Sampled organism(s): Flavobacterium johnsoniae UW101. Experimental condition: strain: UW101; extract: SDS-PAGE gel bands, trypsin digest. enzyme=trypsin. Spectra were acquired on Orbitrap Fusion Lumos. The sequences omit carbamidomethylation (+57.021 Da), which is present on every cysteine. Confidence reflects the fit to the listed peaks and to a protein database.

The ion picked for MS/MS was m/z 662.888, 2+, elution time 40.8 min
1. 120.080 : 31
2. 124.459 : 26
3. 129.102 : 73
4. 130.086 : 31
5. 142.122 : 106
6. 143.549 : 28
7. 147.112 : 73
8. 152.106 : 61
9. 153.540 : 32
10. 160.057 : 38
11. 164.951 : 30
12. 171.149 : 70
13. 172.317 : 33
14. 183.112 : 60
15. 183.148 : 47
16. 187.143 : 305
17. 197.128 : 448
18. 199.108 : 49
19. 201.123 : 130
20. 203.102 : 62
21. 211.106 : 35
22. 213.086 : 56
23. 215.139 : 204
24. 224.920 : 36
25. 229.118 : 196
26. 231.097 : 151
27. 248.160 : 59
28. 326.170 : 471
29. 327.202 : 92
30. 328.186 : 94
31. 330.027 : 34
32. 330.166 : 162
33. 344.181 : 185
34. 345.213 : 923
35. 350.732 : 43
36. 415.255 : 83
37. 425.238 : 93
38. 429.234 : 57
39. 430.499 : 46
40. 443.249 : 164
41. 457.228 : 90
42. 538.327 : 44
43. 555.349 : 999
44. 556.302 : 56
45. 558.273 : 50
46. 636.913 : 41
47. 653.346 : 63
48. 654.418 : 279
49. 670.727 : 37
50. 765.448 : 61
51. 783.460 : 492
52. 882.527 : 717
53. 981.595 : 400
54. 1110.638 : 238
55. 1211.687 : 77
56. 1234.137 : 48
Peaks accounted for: 147.112 is y1, 248.160 is y2, 345.213 is y3, 555.349 is y5, 654.418 is y6, 783.460 is y7, 882.527 is y8, 981.595 is y9, 1110.638 is y10, 1211.687 is y11, 215.139 is b2, 344.181 is b3, 443.249 is b4, 129.102 is y1-H2O, 130.086 is y1-NH3, 327.202 is y3-H2O, 328.186 is y3-NH3, 538.327 is y5-NH3, 765.448 is y7-H2O, 197.128 is b2-H2O, 326.170 is b3-H2O, 425.238 is b4-H2O, 653.346 is b6-H2O, 187.143 is a2, 415.255 is a4, 199.108 is internal PT, 201.123 is internal EV-CO, 203.102 is internal TE-CO, 211.106 is internal EV-H2O, 213.086 is internal TE-H2O, 229.118 is internal EV, 231.097 is internal TE, 330.166 is internal TEV, 429.234 is internal TEVV, 457.228 is internal EVVE
Sequences that fit:
1) LTEVVEVPLPTK: 0.99
PTMs: none; Formula: C61H105N13O19; Matched intensity: 89%; Backbone bonds with an ion: 10 of 11; From protein: Superoxide dismutase (Fjoh_2595, A5FGP6); Position in protein: 26-37; Protein's organism: Flavobacterium johnsoniae; Neutral mass: 1323.761 Da; Order not fixed by the main ion series: P8-L9